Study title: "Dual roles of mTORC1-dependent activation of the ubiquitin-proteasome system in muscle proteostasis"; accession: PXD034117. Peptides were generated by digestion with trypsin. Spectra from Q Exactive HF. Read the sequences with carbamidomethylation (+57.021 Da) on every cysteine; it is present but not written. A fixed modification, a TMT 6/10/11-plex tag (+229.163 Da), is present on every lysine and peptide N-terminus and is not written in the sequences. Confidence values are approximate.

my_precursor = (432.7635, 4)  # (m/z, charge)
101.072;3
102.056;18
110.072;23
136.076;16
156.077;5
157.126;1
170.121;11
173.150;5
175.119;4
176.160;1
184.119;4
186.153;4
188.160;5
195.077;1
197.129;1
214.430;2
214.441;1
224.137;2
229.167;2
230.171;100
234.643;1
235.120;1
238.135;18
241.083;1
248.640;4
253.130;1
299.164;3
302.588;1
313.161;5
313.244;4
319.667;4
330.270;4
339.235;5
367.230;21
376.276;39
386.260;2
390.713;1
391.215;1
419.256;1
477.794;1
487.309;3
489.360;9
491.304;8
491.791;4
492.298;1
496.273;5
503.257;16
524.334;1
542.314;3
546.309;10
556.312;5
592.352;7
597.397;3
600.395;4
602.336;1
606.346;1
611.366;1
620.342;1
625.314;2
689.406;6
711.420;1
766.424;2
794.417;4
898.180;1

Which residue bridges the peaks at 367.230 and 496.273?
Taking the difference yields 129.043, in agreement with glutamate (E), residue mass 129.043.

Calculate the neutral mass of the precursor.
1727.025 Da, calculated as (m/z − 1.00728) × 4.

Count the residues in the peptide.
The peptide is 8 residues long.

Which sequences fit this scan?
HEEKEQIK (confidence 99%)

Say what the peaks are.
- imm Q, 101.07
- imm E, 102.06
- imm H, 110.07
- b1²⁺, 184.12
- whole tag, 230.17
- b2²⁺, 248.64
- b3²⁺, 313.16
- a1, 339.24
- b1, 367.23
- y1, 376.28
- y2, 489.36
- b4²⁺, 491.79
- b2, 496.27
- b5²⁺, 556.31
- y3-NH3, 600.40
- b6²⁺, 620.34
- b3, 625.31

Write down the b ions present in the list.
b1, b2, b3, b4, b5 and b6.

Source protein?
Keratin, type II cuticular Hb1 (Krt81, Q9ERE2), residues 104 to 111 (shared; other genes: 3).